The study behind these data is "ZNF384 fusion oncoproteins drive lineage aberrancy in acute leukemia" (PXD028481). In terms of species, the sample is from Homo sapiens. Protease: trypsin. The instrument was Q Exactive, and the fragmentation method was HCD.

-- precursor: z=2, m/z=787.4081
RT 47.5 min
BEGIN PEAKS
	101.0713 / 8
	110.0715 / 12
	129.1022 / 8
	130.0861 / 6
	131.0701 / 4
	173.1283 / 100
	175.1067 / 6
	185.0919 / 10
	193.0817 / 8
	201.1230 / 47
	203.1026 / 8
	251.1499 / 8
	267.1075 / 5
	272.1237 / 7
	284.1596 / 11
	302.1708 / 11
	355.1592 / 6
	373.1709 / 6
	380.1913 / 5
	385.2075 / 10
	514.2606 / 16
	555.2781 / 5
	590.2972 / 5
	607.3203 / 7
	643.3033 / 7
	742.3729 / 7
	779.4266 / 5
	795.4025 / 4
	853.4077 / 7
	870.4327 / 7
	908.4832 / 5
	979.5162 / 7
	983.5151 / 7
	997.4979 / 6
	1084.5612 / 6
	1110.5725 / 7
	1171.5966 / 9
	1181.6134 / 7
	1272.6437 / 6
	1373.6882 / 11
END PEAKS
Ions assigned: y2 +SS (193.08), y5 +HLA (514.26), y6 +E (643.30), y7 +V (742.37), y8 +Q (870.43), y9 +I (983.52), y10 +T (1084.56), y11 +S (1171.60), y12 +T (1272.64), y13 +T (1373.69), b2 +TV (201.12), b3 +T (302.17), y8-NH3 (853.41), b3-H2O (284.16), b4-H2O (385.21), b11-H2O++ (590.30), a2 (173.13), internal-TT-CO (175.11), internal-TT-H2O (185.09), internal-TT (203.10), internal-HL (251.15), internal-EH (267.11), internal-EHL (380.19), Imm-Q (101.07), Imm-H (110.07)
Top candidate: TVTTSTIQVEHLASS
Posterior probability: 99%
Modified residues: none | Calculated monoisotopic mass: 1572.7995 Da | Intensity explained: 79% | Bonds covered: 10 of 14 | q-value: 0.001 | Protein match: Zinc finger protein 384 (ZNF384, Q8TF68) | Protein positions: 563-577 | Neutral mass: 1572.802 Da | Cleavage: one end was not made by the enzyme